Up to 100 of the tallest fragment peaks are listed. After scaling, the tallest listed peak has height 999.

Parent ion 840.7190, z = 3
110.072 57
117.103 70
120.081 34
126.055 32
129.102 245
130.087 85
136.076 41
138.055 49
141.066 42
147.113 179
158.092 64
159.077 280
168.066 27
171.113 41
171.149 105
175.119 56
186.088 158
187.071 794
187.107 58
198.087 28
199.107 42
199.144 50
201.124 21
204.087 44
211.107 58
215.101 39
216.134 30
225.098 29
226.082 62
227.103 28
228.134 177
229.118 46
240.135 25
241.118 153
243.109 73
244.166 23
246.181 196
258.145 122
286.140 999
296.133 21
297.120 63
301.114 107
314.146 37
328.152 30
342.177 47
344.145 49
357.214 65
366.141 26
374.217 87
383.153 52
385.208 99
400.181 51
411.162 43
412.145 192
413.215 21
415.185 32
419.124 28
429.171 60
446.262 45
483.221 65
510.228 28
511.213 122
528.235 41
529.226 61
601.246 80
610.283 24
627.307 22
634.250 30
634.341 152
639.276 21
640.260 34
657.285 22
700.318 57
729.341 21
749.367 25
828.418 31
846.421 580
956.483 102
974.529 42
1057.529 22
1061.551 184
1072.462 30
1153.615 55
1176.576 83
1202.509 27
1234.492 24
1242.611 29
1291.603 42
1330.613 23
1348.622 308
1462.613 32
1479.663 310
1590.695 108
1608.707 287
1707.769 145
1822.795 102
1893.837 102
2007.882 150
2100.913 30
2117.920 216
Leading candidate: DAVVQNADVEMGDDSKPDSTAEVK
How sure: very high, 99%
Also possible: none
PTMs: none
Monoisotopic mass: 2519.1333 Da
Error: +0.7 ppm
Explained intensity: 77%
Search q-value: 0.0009
Source protein: SFRICE_000906 (SFRICE_000906, A0A2H1WAJ9)
Residues: 225-248
Species: Spodoptera frugiperda
Observed mass: 2519.135 Da
Order not fixed by the main ion series: D1-A2, S15-K16, S19-T20, A21-E22
Assignments: 147.113 [y1] | 246.181 [y2] | 446.262 [y4] | 634.341 [y6] | 749.367 [y7] | 846.421 [y8] | 1061.551 [y10] | 1176.576 [y11] | 1291.603 [y12] | 1348.622 [y13] | 1479.663 [y14] | 1608.707 [y15] | 1707.769 [y16] | 1822.795 [y17] | 1893.837 [y18] | 2007.882 [y19] | 187.071 [b2] | 286.140 [b3] | 385.208 [b4] | 627.307 [b6] | 129.102 [y1-H2O] | 130.087 [y1-NH3] | 357.214 [y3-H2O] | 828.418 [y8-H2O] | 1330.613 [y13-H2O] | 1590.695 [y15-H2O] | 2117.920 [y20-H2O] | 610.283 [b6-NH3] | 159.077 [a2] | 258.145 [a3] | 158.092 [int(NA-CO)] | 171.113 [int(AV)] | 171.149 [int(VV-CO)] | 186.088 [int(NA)] | 187.107 [int(DV-CO)] | 199.144 [int(VV)] | 201.124 [int(VE-CO)] | 211.107 [int(VE-H2O)] | 215.101 [int(DV)] | 216.134 [int(SK)] | 228.134 [int(VQ)] | 229.118 [int(VE)] | 243.109 [int(QN)] | 301.114 [int(NAD)] | 314.146 [int(QNA)] | 342.177 [int(VQN)] | 344.145 [int(DVE)] | 400.181 [int(NADV)] | 413.215 [int(VQNA)] | 415.185 [int(ADVE)] | 419.124 [int(MGDD)] | 429.171 [int(QNAD)] | 601.246 [int(PDSTAE)]

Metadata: The study's record names Spodoptera frugiperda and Trichoplusia ni. Sample conditions: strain: Sf21; material: cells; extract: tryptic peptides, high pH reversed-phase prefractionated; method: MaxQuant Andromeda peak list, HCD FTMS. The protease here was trypsin. Note that fragments of known charge are reported as if singly charged.